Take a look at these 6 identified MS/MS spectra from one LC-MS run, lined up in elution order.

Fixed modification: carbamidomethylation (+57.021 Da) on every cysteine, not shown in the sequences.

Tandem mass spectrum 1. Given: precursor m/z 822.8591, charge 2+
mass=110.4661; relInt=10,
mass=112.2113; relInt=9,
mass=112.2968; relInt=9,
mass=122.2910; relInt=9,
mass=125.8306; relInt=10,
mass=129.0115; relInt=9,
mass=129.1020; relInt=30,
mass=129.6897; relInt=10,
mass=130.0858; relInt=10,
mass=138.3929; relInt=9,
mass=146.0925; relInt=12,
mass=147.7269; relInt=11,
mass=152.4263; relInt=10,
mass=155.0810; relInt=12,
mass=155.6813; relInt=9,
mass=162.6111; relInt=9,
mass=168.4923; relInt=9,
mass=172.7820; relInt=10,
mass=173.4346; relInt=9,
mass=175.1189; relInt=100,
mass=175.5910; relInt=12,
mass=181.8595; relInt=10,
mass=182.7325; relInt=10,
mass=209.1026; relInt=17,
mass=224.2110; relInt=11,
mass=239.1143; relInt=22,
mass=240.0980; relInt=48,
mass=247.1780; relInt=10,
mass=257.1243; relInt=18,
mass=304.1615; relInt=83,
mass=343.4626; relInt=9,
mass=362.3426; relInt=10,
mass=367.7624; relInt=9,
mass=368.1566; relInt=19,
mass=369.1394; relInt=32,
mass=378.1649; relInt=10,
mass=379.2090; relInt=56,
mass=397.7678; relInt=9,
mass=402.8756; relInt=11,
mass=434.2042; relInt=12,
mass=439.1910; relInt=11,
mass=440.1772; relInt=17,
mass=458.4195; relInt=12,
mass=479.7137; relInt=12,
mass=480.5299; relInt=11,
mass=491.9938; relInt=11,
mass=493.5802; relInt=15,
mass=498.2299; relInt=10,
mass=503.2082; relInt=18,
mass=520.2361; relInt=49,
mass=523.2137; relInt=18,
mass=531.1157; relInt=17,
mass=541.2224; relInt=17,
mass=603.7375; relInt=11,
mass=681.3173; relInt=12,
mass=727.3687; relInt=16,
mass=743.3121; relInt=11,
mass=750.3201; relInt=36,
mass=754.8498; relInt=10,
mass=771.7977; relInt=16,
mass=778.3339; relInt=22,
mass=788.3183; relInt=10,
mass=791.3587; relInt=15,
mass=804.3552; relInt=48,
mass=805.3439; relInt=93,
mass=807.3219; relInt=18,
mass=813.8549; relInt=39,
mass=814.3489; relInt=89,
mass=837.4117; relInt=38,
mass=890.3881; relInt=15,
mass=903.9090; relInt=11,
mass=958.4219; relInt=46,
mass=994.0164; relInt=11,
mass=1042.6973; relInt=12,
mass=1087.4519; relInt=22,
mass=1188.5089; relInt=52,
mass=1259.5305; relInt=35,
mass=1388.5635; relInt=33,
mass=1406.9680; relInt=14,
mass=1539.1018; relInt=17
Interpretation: QQEATEHATESEER
Reliability: near certain, 99%
Alternatives: n/a
Protein match: EMILIN-1 (EMILIN1, Q9Y6C2)
Fragment matches: {"175.1189": "y1", "304.1615": "y2", "520.2361": "y4", "750.3201": "y6", "958.4219": "y8", "479.7137": "y8²⁺", "1188.5089": "y10", "257.1243": "b2", "503.2082": "y4-NH3", "239.1143": "b2-H2O", "240.0980": "b2-NH3", "368.1566": "b3-H2O", "369.1394": "b3-NH3", "439.1910": "b4-H2O", "440.1772": "b4-NH3", "541.2224": "b5-NH3", "807.3219": "b7-NH3", "813.8549": "precursor-H2O²⁺", "814.3489": "precursor-NH3²⁺", "209.1026": "internal HA"}

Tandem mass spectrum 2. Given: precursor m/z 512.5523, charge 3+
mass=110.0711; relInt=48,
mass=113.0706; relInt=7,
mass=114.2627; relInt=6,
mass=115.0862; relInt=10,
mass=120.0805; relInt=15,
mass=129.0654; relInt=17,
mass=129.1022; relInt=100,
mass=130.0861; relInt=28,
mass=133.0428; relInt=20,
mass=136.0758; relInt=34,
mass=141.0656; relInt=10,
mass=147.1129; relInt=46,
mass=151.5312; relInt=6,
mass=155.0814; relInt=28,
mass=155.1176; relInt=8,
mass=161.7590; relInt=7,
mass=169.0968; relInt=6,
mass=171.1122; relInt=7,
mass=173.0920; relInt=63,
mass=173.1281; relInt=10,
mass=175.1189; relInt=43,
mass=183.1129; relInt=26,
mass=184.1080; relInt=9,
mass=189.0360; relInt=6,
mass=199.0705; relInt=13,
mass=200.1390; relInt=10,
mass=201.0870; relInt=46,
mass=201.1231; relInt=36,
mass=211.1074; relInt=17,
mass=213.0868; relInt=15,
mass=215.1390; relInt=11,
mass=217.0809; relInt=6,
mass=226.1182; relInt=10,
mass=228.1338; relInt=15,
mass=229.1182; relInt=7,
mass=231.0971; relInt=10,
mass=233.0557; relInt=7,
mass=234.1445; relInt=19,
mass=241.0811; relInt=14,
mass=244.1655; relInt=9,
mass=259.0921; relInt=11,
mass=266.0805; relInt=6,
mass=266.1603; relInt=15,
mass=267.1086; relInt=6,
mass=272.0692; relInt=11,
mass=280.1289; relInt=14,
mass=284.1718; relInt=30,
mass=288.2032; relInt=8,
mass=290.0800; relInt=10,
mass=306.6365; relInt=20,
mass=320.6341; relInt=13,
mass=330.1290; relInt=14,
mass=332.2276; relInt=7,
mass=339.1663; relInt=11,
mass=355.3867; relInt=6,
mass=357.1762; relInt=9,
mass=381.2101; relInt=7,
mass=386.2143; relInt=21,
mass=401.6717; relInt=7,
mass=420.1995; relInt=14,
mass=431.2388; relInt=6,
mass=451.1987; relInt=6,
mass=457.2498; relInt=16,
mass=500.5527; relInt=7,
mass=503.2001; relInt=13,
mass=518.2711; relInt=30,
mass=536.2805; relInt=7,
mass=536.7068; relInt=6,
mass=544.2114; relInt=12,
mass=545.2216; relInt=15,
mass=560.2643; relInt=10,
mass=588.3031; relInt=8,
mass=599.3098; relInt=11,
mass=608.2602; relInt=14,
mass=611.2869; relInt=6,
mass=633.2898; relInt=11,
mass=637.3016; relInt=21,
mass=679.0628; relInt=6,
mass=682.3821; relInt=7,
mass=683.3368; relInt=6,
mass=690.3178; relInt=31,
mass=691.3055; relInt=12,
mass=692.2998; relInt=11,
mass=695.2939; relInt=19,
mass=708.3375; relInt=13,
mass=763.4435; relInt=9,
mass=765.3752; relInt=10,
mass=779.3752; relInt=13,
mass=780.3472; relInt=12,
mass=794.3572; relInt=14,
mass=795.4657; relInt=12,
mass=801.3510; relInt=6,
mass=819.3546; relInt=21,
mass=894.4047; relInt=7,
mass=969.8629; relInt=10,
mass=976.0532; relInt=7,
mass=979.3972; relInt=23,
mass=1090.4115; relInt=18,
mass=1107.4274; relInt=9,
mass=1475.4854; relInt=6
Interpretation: AEEVQCEGN(+0.98)SFHK
Reliability: near certain, 99%
Alternatives: n/a
Protein match: Cysteine and glycine-rich protein 1 (CSRP1, P21291)
Fragment matches: {"147.1129": "y1", "284.1718": "y2", "431.2388": "y3", "518.2711": "y4", "633.2898": "y5", "690.3178": "y6", "819.3546": "y7", "979.3972": "y8", "201.0870": "b2", "330.1290": "b3", "129.1022": "y1-H2O", "130.0861": "y1-NH3", "266.1603": "y2-H2O", "801.3510": "y7-H2O", "401.6717": "y7-NH3²⁺", "1090.4115": "y9-NH3", "545.2216": "y9-H2O²⁺", "173.0920": "a2", "339.1663": "internal EVQ-H2O", "357.1762": "internal EVQ", "110.0711": "immonium H", "120.0805": "immonium F", "133.0428": "immonium C(cam)"}

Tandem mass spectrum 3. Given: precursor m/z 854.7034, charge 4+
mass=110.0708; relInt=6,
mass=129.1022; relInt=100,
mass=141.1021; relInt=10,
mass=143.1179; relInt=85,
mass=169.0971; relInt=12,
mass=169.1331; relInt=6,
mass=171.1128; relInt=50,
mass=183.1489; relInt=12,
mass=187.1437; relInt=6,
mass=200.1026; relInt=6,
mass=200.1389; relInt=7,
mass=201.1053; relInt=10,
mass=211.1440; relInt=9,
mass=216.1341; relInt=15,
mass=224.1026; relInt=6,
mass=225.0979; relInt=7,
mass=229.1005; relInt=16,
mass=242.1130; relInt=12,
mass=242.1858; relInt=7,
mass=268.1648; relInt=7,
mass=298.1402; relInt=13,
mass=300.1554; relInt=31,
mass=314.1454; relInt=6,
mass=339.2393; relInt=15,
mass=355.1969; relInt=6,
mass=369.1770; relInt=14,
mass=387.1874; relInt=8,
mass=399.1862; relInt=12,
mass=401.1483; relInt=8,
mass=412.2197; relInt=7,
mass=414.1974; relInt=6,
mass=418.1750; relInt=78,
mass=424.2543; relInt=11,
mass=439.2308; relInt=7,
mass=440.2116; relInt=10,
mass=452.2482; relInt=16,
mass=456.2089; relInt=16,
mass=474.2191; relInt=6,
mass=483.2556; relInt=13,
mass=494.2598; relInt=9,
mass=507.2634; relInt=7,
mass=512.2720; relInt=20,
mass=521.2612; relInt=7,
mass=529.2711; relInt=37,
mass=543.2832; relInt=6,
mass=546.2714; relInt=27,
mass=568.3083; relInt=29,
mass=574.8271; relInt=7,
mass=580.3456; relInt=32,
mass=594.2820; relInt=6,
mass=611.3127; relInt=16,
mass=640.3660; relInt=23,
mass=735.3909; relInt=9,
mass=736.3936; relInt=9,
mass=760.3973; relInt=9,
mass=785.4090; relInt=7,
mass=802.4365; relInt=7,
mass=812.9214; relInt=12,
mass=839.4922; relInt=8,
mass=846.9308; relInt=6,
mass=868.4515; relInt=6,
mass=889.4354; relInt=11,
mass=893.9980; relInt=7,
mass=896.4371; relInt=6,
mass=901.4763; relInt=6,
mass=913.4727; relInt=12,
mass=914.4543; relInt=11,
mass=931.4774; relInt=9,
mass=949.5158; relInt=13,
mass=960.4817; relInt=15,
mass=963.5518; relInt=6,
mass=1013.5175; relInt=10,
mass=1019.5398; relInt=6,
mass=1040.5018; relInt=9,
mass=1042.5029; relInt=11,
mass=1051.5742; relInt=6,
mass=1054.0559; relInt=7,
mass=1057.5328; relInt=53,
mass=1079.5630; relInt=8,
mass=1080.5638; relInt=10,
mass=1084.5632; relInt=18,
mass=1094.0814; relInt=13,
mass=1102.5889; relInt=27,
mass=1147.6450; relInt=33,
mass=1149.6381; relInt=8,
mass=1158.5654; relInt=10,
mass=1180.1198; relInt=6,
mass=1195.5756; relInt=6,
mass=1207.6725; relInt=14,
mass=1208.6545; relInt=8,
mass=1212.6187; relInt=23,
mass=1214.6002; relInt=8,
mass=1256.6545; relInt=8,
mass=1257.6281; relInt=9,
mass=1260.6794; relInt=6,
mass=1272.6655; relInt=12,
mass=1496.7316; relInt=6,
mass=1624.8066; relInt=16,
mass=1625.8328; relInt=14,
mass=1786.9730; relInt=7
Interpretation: AVESSKPLSNAQPSGPLKPVGN(+0.98)AKPAETLKPMGN
Reliability: very likely, 90%
Alternatives: n/a
Protein match: Myosin light chain kinase, smooth muscle (MYLK, Q15746)
Fragment matches: {"418.1750": "y4", "546.2714": "y5", "760.3973": "y7", "889.4354": "y8", "960.4817": "y9", "1057.5328": "y10", "529.2711": "y10²⁺", "1256.6545": "y12", "812.9214": "y16²⁺", "1054.0559": "y21²⁺", "1102.5889": "y22²⁺", "735.3909": "y22³⁺", "171.1128": "b2", "300.1554": "b3", "387.1874": "b4", "474.2191": "b5", "1013.5175": "b10", "507.2634": "b10²⁺", "1084.5632": "b11", "1212.6187": "b12", "1080.5638": "b22²⁺", "1180.1198": "b24²⁺", "401.1483": "y4-NH3", "1040.5018": "y10-NH3", "868.4515": "y17-NH3²⁺", "1094.0814": "y22-NH3²⁺", "369.1770": "b4-H2O", "456.2089": "b5-H2O", "143.1179": "a2", "141.1021": "internal PA-CO", "169.0971": "internal PA", "183.1489": "internal PL-CO", "200.1026": "internal AQ", "200.1389": "internal AK", "201.1053": "internal PM-CO", "211.1440": "internal PL", "216.1341": "internal SK", "224.1026": "internal PSG-H2O", "229.1005": "internal PM", "242.1130": "internal PSG", "242.1858": "internal LK", "268.1648": "internal GPL", "298.1402": "internal PAE", "314.1454": "internal NAQ", "339.2393": "internal KPL", "355.1969": "internal SGPL", "399.1862": "internal PAET", "412.2197": "internal PLSN", "440.2116": "internal PVGN(+0.98)A", "452.2482": "internal PSGPL", "483.2556": "internal PLSNA", "512.2720": "internal PAETL", "568.3083": "internal PVGN(+0.98)AK", "580.3456": "internal PSGPLK", "611.3127": "internal PLSNAQ", "640.3660": "internal PAETLK"}

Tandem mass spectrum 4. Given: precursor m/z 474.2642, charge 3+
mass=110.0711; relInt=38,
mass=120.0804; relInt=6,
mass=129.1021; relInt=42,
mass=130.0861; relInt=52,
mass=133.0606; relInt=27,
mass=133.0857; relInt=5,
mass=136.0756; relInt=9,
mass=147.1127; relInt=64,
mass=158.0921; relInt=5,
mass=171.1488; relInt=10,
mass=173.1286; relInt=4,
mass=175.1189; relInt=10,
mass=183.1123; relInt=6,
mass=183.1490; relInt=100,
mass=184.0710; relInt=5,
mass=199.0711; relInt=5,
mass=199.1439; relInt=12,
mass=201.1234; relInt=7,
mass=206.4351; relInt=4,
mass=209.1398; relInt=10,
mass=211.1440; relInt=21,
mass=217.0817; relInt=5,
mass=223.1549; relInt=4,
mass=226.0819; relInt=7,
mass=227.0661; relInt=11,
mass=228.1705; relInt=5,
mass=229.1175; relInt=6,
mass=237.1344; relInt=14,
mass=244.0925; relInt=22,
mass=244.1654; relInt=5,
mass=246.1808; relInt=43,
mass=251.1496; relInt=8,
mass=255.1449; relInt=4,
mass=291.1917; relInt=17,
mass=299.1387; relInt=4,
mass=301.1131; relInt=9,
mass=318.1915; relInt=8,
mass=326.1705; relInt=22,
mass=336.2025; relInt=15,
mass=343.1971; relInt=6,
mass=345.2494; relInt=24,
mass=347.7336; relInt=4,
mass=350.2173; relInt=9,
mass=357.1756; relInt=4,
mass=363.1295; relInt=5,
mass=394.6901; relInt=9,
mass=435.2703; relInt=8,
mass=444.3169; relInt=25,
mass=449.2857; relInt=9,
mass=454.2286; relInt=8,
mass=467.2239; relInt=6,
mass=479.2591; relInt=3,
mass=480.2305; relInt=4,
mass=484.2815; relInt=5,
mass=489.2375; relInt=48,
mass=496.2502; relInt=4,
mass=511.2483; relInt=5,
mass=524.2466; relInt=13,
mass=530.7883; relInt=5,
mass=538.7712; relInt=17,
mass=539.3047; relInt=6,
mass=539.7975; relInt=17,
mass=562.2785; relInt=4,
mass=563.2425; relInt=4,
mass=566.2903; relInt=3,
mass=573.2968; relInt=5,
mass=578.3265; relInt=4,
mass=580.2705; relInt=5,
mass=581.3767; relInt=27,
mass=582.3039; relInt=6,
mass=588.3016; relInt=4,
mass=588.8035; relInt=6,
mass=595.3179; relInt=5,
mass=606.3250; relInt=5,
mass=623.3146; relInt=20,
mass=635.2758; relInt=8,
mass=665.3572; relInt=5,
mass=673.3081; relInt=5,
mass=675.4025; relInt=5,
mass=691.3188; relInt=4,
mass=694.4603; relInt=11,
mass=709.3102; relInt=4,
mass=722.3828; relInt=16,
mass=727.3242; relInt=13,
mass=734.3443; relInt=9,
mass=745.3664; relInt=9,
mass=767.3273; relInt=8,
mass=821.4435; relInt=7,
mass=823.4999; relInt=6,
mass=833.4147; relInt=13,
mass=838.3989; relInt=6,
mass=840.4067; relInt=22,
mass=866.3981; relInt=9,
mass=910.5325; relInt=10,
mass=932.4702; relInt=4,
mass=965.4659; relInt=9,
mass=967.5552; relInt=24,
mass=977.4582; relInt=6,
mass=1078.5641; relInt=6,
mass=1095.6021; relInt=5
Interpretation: PLDQGSELHVVVK
Reliability: near certain, 99%
Alternatives: n/a
Protein match: Dysferlin (DYSF, O75923)
Fragment matches: {"147.1127": "y1", "246.1808": "y2", "345.2494": "y3", "173.1286": "y3²⁺", "444.3169": "y4", "581.3767": "y5", "291.1917": "y5²⁺", "694.4603": "y6", "347.7336": "y6²⁺", "823.4999": "y7", "910.5325": "y8", "967.5552": "y9", "484.2815": "y9²⁺", "211.1440": "b2", "326.1705": "b3", "454.2286": "b4", "511.2483": "b5", "727.3242": "b7", "840.4067": "b8", "977.4582": "b9", "489.2375": "b9²⁺", "538.7712": "b10²⁺", "588.3016": "b11²⁺", "129.1021": "y1-H2O", "130.0861": "y1-NH3", "228.1705": "y2-H2O", "539.3047": "y10-H2O²⁺", "539.7975": "y10-NH3²⁺", "580.2705": "b6-H2O", "709.3102": "b7-H2O", "480.2305": "b9-H2O²⁺", "183.1490": "a2", "171.1488": "internal VV-CO", "199.0711": "internal SE-H2O", "199.1439": "internal VV", "201.1234": "internal LD-CO", "209.1398": "internal HV-CO", "217.0817": "internal SE", "223.1549": "internal LH-CO", "229.1175": "internal LD", "237.1344": "internal HV", "244.0925": "internal DQ", "251.1496": "internal LH", "301.1131": "internal DQG", "336.2025": "internal HVV", "350.2173": "internal LHV", "357.1756": "internal LDQ", "435.2703": "internal HVVV", "449.2857": "internal LHVV", "467.2239": "internal SELH", "479.2591": "internal ELHV", "110.0711": "immonium H", "588.8035": "b11²⁺+i"}

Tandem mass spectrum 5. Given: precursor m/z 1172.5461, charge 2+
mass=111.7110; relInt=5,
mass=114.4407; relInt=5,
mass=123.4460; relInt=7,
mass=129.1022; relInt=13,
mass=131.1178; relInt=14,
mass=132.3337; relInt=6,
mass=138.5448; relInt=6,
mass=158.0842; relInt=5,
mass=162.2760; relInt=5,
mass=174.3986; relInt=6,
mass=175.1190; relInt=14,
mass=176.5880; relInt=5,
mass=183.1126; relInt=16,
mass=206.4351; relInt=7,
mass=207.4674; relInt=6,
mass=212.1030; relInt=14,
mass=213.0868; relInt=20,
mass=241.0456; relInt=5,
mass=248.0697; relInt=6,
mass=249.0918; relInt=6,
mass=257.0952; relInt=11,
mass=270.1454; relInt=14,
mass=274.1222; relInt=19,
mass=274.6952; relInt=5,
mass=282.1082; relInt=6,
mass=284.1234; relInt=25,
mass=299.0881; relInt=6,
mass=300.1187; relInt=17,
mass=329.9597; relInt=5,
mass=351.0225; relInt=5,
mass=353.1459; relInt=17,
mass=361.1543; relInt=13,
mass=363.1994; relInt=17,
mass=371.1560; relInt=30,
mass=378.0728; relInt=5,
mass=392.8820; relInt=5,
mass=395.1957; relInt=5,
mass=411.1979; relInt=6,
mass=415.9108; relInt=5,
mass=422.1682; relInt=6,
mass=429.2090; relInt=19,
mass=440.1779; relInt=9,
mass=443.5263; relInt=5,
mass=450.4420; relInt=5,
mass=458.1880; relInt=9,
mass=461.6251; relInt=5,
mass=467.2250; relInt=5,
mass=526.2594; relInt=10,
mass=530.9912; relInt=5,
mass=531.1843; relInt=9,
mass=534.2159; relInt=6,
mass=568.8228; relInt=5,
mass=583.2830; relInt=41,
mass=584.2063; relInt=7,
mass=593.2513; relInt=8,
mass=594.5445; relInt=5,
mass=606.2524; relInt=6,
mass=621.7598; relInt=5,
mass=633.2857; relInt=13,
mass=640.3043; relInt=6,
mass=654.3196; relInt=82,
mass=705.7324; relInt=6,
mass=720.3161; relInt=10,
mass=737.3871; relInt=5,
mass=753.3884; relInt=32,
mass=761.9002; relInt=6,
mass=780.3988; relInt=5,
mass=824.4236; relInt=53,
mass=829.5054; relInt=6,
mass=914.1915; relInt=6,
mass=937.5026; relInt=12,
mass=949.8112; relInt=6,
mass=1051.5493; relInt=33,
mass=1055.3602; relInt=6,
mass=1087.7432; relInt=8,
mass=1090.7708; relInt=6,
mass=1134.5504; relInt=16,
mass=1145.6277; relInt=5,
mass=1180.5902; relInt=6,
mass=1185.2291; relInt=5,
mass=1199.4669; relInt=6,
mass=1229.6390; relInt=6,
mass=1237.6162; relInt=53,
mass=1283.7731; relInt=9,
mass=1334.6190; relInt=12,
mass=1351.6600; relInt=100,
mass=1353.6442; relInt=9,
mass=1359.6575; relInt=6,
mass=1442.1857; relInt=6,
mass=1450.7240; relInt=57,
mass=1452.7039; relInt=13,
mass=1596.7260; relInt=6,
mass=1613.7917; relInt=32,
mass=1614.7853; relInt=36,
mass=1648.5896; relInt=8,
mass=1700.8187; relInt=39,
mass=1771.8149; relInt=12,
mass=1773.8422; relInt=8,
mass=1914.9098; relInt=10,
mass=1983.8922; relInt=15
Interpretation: LCSPDASYVNGENIAVAGYSTR
Reliability: near certain, 99%
Alternatives: n/a
Protein match: Dehydrogenase/reductase SDR family member 2, mitochondrial (DHRS2, Q13268)
Fragment matches: {"175.1190": "y1", "363.1994": "y3", "526.2594": "y4", "583.2830": "y5", "654.3196": "y6", "753.3884": "y7", "824.4236": "y8", "937.5026": "y9", "1051.5493": "y10", "1180.5902": "y11", "1237.6162": "y12", "1351.6600": "y13", "1450.7240": "y14", "1613.7917": "y15", "1700.8187": "y16", "274.1222": "b2", "361.1543": "b3", "1334.6190": "y13-NH3", "213.0868": "internal PD", "248.0697": "internal CS", "282.1082": "internal SPD-H2O", "284.1234": "internal PDA", "300.1187": "internal SPD", "371.1560": "internal SPDA", "534.2159": "internal PDASY", "633.2857": "internal PDASYV", "1614.7853": "y15+i"}

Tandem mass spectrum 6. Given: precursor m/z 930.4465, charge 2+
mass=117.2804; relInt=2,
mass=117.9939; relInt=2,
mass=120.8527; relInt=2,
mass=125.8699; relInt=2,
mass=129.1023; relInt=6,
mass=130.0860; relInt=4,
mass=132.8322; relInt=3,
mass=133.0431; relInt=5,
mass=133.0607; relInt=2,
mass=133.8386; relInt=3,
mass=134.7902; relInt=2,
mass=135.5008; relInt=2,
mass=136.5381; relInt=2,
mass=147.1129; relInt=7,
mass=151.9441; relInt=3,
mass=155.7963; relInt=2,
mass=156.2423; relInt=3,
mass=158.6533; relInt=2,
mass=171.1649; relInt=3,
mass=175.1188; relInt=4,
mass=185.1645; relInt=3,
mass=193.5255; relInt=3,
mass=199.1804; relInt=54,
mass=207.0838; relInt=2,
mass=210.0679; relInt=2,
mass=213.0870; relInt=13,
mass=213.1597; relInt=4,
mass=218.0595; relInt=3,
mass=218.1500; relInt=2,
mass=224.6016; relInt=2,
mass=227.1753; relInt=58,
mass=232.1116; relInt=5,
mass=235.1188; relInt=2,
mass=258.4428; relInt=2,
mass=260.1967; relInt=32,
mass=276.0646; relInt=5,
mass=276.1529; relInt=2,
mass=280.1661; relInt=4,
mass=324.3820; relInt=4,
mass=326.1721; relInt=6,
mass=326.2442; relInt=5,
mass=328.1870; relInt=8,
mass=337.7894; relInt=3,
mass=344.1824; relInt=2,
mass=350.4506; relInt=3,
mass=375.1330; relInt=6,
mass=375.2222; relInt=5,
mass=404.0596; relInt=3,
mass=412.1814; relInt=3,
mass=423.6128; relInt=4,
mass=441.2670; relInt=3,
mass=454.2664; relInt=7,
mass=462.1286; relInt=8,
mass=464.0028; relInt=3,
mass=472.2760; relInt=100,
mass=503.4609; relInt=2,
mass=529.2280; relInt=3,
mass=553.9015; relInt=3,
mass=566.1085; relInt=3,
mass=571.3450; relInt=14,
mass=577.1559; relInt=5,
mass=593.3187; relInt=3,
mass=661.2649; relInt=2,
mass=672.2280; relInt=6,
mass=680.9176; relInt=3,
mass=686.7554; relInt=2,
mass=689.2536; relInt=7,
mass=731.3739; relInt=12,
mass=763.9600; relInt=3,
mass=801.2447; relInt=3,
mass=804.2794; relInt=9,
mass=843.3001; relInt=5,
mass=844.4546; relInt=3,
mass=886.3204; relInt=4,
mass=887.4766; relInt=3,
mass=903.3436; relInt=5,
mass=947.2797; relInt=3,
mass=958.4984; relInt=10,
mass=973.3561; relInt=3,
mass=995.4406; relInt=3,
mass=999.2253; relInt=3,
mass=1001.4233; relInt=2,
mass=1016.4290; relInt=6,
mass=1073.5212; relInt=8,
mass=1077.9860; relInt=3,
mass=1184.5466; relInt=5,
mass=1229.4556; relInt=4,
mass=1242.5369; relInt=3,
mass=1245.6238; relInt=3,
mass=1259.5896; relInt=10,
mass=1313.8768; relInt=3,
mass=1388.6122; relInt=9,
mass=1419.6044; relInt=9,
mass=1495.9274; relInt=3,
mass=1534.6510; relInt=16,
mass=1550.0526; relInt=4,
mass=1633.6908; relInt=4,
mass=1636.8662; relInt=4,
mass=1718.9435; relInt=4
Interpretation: ILVDCGEDNLCVPDLK
Reliability: near certain, 99%
Alternatives: n/a
Protein match: Integrin alpha-8 (ITGA8, P53708)
Fragment matches: {"147.1129": "y1", "260.1967": "y2", "375.2222": "y3", "472.2760": "y4", "571.3450": "y5", "731.3739": "y6", "844.4546": "y7", "958.4984": "y8", "1073.5212": "y9", "1259.5896": "y11", "1419.6044": "y12", "1534.6510": "y13", "1633.6908": "y14", "227.1753": "b2", "326.2442": "b3", "441.2670": "b4", "1016.4290": "b9", "1388.6122": "b12", "129.1023": "y1-H2O", "130.0860": "y1-NH3", "454.2664": "y4-H2O", "1184.5466": "y10-H2O", "199.1804": "a2", "185.1645": "internal LV-CO", "213.0870": "internal PD", "213.1597": "internal LV", "218.0595": "internal CG", "276.0646": "internal DC", "326.1721": "internal PDL", "328.1870": "internal LVD", "375.1330": "internal VDC", "462.1286": "internal DCGE", "133.0431": "immonium C(cam)"}

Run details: The origin of the sample is Homo sapiens. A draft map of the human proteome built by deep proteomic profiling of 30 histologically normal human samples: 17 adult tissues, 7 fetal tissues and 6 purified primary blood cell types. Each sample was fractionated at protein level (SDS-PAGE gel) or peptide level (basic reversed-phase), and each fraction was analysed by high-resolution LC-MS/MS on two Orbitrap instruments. The sample: clinical group: histologically normal; time: adult; material: urinary bladder; extract: basic reversed-phase peptide fractionation; method: basic reversed-phase fractionation, LTQ Orbitrap Elite; fraction: 09. Method used for fragmentation: HCD.